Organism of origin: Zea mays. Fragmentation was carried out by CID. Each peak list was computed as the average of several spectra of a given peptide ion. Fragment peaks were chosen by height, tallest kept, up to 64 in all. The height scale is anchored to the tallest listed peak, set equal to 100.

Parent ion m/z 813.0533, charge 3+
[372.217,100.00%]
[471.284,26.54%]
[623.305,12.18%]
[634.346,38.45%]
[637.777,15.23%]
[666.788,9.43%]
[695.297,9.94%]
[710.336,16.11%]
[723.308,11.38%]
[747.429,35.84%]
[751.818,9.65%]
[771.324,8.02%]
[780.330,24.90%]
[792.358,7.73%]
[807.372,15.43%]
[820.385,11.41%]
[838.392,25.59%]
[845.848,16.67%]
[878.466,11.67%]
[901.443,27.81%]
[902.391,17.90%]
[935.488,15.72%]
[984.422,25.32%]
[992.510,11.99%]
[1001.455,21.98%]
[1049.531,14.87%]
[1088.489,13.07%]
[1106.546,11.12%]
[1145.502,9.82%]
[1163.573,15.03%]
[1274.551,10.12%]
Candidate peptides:
* SAVDHLSQYSGEGGGGGMLYVPAGK - 99%
PTMs: none
Chemical formula: C105H161N29O36S
Monoisotopic mass: 2436.1380 Da
Explained intensity: 91%
Backbone bonds with an ion: 16 of 24
Explained peaks:
[372.217,100.00%] (y(4))
[471.284,26.54%] (y(5))
[623.305,12.18%] (b(6))
[634.346,38.45%] (y(6))
[637.777,15.23%] (b(12)²⁺)
[666.788,9.43%] (none)
[695.297,9.94%] (none)
[710.336,16.11%] (b(7))
[723.308,11.38%] (b(15)²⁺)
[747.429,35.84%] (y(7))
[751.818,9.65%] (b(16)²⁺)
[771.324,8.02%] (b(17)-H2O²⁺)
[780.330,24.90%] (b(17)²⁺)
[792.358,7.73%] (none)
[807.372,15.43%] (prec-NH3³⁺)
[820.385,11.41%] (b(8)-H2O)
[838.392,25.59%] (b(8))
[845.848,16.67%] (b(18)²⁺)
[878.466,11.67%] (y(8))
[901.443,27.81%] (none)
[902.391,17.90%] (b(19)²⁺)
[935.488,15.72%] (y(9))
[984.422,25.32%] (b(9)-NH3)
[992.510,11.99%] (y(10))
[1001.455,21.98%] (b(9))
[1049.531,14.87%] (y(11))
[1088.489,13.07%] (b(10))
[1106.546,11.12%] (y(12))
[1145.502,9.82%] (b(11))
[1163.573,15.03%] (y(13))
[1274.551,10.12%] (b(12))